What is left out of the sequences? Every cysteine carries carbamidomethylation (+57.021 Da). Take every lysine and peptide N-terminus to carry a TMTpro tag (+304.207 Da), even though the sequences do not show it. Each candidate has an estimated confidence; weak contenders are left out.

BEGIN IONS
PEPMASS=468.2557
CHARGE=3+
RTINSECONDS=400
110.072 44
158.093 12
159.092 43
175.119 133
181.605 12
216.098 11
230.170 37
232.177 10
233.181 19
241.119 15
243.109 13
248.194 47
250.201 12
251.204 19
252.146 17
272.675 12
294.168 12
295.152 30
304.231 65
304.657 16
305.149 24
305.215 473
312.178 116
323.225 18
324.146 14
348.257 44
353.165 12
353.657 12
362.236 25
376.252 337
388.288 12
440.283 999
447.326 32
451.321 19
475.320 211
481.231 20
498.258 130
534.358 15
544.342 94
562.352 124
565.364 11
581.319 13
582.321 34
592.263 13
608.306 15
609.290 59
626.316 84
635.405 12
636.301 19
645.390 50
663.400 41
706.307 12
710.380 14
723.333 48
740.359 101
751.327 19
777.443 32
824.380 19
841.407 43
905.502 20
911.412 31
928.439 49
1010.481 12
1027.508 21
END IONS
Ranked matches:
1) AVSTNQWHR [99%]
Calculated mass: 1401.7438 Da; Precursor mass error: +1.1 ppm; Bonds covered: 8 of 8; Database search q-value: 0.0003; Organism: Mus musculus; Order not fixed by the main ion series: none
Assignments: 305.215 = cleaved tag, 376.252 = b1, 475.320 = b2, 175.119 = y1, 498.258 = y3, 562.352 = b3, 312.178 = y2, 740.359 = y5, 544.342 = b3-H2O, 626.316 = y4, 609.290 = y4-NH3, 645.390 = b4-H2O, 928.439 = y7, 723.333 = y5-NH3, 348.257 = a1, 110.072 = imm H, 159.092 = imm W, 841.407 = y6, 663.400 = b4, 777.443 = b5, 447.326 = a2, 911.412 = y7-NH3, 295.152 = y2-NH3, 305.149 = y4-NH3++, 1027.508 = y8, 481.231 = y3-NH3, 905.502 = b6, 824.380 = y6-NH3, 608.306 = y4-H2O, 534.358 = a3, 241.119 = y3-NH3++, 324.146 = int WH, 243.109 = int NQ, 635.405 = a4, 158.093 = y1-NH3, 294.168 = y2-H2O, 1010.481 = y8-NH3, 216.098 = int TN

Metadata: The sample originates from Mus musculus. Experimental condition: multiplex: pooled TMTpro-16plex channels of mixed experimental conditions. Digestion was done with trypsin. Fragmentation was carried out by HCD, with Orbitrap Eclipse as the instrument.